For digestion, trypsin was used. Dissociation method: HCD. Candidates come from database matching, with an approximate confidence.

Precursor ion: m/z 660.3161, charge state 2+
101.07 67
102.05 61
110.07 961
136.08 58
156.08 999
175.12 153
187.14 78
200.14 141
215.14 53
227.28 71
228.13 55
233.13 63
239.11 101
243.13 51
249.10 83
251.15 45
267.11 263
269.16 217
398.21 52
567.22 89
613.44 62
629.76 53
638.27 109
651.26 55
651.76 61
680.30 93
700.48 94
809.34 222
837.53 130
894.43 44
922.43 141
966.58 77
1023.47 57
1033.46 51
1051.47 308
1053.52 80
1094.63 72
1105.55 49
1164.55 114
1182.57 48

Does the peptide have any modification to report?
No modifications to list.

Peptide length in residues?
Residue count: 11.

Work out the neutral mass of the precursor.
1318.618 Da = 2 × (m/z − 1.00728).

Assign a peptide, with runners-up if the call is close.
1) HEGNELELEIH (confidence 0.99)

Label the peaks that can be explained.
102.05  immonium E
110.07  immonium H
156.08  y1
215.14  int(EL-28)
239.11  a2
243.13  int(EL)
249.10  b2-18
251.15  y2-18
267.11  b2
269.16  y2
398.21  y3
567.22  b5
680.30  b6
809.34  b7
894.43  a8
922.43  b8
1023.47  a9
1033.46  b9-18
1051.47  b9
1053.52  y9
1164.55  b10
1182.57  y10

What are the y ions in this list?
y1, y2, y3, y9 and y10.

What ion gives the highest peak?
Peak m/z 156.08 -> y1: the last residue (H), charge 1+.

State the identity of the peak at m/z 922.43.
m/z 922.43 is identified as b8, representing the first 8 residues (HEGNELEL), charge 1+.